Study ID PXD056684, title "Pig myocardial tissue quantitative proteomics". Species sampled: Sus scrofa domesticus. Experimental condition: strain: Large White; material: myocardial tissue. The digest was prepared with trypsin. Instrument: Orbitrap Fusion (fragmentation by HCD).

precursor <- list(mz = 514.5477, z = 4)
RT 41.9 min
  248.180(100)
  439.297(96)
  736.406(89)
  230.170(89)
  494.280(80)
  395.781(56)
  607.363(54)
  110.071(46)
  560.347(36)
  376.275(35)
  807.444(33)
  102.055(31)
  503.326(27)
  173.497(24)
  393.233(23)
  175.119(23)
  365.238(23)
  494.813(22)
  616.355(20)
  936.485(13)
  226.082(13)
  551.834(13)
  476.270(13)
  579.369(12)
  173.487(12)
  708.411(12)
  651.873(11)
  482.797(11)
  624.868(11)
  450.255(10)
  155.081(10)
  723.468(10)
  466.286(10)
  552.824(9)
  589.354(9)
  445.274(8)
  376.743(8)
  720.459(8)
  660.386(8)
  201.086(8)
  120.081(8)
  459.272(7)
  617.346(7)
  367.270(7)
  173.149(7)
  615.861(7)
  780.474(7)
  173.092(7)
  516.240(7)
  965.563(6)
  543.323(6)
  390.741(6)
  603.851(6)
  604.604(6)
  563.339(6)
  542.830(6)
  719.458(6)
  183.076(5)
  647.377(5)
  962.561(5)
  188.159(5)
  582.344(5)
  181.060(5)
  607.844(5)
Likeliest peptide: [+229.1629]-YTIEAENQSGK[+229.1629]K[+229.1629] (99%)
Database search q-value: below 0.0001
Precursor neutral mass: 2054.162 Da
Order not shown by the fragments: none
Labelled peaks:
m/z 102.055: imm(E)
m/z 173.092: EA-CO internal
m/z 183.076: EA-H2O internal
m/z 201.086: EA internal
m/z 230.170: tag ion
m/z 365.238: a(1)
m/z 367.270: y(2)++
m/z 376.275: y(1)
m/z 393.233: b(1)
m/z 395.781: y(3)++
m/z 439.297: y(4)++
m/z 466.286: a(2)
m/z 476.270: b(2)-H2O
m/z 494.280: b(2)
m/z 494.813: y(5)-NH3++
m/z 503.326: y(5)++
m/z 551.834: y(6)-NH3++
m/z 560.347: y(6)++
m/z 579.369: a(3)
m/z 589.354: b(3)-H2O
m/z 607.363: b(3)
m/z 615.861: y(7)-H2O++
m/z 616.355: y(7)-NH3++
m/z 624.868: y(7)++
m/z 651.873: y(8)-NH3++
m/z 660.386: y(8)++
m/z 708.411: a(4)
m/z 736.406: b(4)
m/z 807.444: b(5)
m/z 936.485: b(6)